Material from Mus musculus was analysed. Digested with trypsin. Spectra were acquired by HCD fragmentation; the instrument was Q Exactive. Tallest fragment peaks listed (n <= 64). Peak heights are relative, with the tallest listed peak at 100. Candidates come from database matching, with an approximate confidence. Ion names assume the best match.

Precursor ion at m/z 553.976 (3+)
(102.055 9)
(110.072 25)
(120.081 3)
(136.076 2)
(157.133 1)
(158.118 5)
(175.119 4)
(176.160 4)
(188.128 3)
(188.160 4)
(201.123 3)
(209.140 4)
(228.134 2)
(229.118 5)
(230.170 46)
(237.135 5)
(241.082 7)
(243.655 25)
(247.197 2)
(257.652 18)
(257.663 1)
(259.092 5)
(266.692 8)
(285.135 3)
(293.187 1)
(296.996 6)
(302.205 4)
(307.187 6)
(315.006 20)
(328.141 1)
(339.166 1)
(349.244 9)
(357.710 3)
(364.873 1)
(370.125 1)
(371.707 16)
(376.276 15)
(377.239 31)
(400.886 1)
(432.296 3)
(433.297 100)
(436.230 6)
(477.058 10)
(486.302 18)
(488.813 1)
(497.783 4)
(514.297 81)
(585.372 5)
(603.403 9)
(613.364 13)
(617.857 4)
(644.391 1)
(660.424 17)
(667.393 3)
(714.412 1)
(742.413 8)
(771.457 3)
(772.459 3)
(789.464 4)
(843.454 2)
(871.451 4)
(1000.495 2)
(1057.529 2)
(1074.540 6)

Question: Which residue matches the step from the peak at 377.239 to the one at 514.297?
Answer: Delta = 137.058; match: histidine (H) (residue mass 137.059).

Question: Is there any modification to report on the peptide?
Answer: Yes, namely a TMT 6/10/11-plex tag on the N-terminus, acetylation on K8 and a TMT 6/10/11-plex tag on K10.

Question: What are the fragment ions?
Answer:
102.055 imm E
110.072 imm H
120.081 imm F
201.123 int(VE-CO)
209.140 int(HV-CO)
228.134 int(GK[Acetyl])
229.118 int(VE)
230.170 whole tag
237.135 int(HV)
241.082 int(EE-H2O)
257.652 b2++
259.092 int(EE)
302.205 y3++
307.187 b3++
349.244 a1+
371.707 b4++
376.276 y1+
377.239 b1+
433.297 y2+
436.230 b5++
486.302 a2+
514.297 b2+
585.372 a3+
603.403 y3+
613.364 b3+
660.424 y4+
714.412 a4+
742.413 b4+
771.457 y5-H2O+
789.464 y5+
843.454 a5+
871.451 b5+
1000.495 b6+

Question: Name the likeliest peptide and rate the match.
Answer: [TMT6plex]-FHVEEEGK[Acetyl]GK[TMT6plex]
ID confidence: 0.90
Runners-up: none in contention